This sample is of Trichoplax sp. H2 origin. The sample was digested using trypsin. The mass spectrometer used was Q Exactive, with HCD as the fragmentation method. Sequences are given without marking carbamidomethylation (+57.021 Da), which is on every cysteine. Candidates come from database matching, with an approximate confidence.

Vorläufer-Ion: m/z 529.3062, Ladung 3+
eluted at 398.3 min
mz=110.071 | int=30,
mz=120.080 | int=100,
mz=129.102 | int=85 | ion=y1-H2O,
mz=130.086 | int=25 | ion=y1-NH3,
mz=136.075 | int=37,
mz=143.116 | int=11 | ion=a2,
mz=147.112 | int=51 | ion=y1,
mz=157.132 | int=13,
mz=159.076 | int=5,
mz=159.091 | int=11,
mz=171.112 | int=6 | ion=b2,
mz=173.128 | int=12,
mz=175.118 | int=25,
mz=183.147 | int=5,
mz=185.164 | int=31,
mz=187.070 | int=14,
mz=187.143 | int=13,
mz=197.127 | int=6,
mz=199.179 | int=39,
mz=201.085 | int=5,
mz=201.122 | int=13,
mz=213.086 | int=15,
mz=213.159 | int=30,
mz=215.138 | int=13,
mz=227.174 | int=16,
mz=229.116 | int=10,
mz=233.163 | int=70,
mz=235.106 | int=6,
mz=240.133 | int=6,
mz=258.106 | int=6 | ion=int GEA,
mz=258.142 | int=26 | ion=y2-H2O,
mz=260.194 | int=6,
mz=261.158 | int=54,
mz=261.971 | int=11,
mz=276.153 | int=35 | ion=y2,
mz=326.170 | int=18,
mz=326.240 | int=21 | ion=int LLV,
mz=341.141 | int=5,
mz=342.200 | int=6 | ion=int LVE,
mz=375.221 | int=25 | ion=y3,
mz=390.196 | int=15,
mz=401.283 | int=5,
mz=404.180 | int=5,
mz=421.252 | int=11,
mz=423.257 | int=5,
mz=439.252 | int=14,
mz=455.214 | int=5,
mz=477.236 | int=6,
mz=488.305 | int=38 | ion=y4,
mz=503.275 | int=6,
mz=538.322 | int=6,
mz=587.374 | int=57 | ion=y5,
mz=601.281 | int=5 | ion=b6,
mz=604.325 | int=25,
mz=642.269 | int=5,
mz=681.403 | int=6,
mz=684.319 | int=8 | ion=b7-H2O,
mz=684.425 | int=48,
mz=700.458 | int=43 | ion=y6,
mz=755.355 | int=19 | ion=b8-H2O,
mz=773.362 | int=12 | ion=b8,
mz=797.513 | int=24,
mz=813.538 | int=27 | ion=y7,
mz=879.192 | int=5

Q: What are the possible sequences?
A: {"IGEATETALLVLVEK": "99%"}